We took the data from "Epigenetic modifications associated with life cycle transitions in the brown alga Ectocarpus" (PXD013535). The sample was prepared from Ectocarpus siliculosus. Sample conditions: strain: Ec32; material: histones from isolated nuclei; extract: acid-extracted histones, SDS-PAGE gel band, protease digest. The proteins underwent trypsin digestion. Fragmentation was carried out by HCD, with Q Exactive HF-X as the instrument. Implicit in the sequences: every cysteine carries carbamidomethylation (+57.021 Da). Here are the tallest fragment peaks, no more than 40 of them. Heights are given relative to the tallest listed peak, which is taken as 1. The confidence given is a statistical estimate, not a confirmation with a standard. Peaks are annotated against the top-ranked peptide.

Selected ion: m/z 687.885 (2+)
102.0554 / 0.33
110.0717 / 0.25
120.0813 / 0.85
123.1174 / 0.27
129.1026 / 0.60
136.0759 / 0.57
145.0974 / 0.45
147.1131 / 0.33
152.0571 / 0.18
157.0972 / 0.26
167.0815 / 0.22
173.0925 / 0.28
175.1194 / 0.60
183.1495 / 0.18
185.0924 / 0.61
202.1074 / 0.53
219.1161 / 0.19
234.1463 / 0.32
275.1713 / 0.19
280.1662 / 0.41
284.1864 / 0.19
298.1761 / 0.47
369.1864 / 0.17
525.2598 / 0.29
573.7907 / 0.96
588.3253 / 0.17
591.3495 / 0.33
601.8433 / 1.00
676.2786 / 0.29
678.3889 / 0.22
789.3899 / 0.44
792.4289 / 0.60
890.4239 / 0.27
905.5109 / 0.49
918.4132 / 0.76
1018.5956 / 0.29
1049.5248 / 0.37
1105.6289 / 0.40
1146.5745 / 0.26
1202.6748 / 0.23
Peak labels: 147.11 is y1 +K | 234.15 is y2 +S | 591.35 is y5 +PFL | 678.39 is y6 +S | 792.43 is y7 +N | 905.51 is y8 +I | 1018.60 is y9 +L | 1105.63 is y10 +S | 1202.67 is y11 +P | 601.84 is y11++ | 173.09 is b2 +TA | 129.10 is y1-H2O | 145.10 is a2 | 280.17 is int(PSL-H2O) | 298.18 is int(PSL) | 120.08 is imm F
Sequence: TAPSLINSPFLSK (0.99)
Calculated monoisotopic mass: 1373.7555 Da | Explained intensity: 46% | Bond coverage: 9 of 12 | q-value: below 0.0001 | Protein match: D-3-phosphoglycerate dehydrogenase (PGDH, D7FJJ0) | Location: 470-482 | Organism: Ectocarpus siliculosus | Measured neutral mass: 1373.755 Da | Residues the ladder does not order: T1-A2, P9-L11